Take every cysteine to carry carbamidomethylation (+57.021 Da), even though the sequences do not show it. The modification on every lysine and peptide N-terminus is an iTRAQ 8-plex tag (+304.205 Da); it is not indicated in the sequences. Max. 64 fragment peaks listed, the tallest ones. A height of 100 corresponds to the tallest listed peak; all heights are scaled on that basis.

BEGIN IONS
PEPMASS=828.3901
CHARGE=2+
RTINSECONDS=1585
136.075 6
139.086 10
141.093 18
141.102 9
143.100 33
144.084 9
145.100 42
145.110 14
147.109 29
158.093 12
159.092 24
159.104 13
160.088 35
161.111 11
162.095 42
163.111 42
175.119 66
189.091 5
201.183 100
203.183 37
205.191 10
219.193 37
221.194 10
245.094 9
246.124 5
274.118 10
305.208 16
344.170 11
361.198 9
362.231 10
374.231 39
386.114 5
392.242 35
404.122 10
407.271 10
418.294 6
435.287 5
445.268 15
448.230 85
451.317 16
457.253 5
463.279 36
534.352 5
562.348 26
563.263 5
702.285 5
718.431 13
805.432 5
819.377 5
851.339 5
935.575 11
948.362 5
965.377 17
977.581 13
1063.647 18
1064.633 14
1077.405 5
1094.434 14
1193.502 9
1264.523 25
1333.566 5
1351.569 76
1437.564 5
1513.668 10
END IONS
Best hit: SAVENCQDSWR
Chance of being right: 0.99
PTMs: only the fixed ones | Precursor error: -1.2 ppm | Bond coverage: 9 of 10 | Taxon: Homo sapiens | Precursor neutral mass: 1654.766 Da
Peak assignments: 175.119 y1, 361.198 y2, 448.230 y3, 563.263 y4, 851.339 y6, 965.377 y7, 1094.434 y8, 1193.502 y9, 1264.523 y10, 392.242 b1, 463.279 b2, 562.348 b3, 805.432 b5, 158.093 y1-NH3, 344.170 y2-NH3, 948.362 y7-NH3, 1077.405 y8-NH3, 445.268 b2-H2O, 435.287 a2, 534.352 a3, 819.377 p-H2O^2+, 386.114 internal ENC-H2O, 404.122 internal ENC, 159.092 W immonium

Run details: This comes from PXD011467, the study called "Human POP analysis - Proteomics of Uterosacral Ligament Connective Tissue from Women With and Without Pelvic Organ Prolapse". Sample origin: Homo sapiens. Cleaved with trypsin. MS instrument: Q Exactive.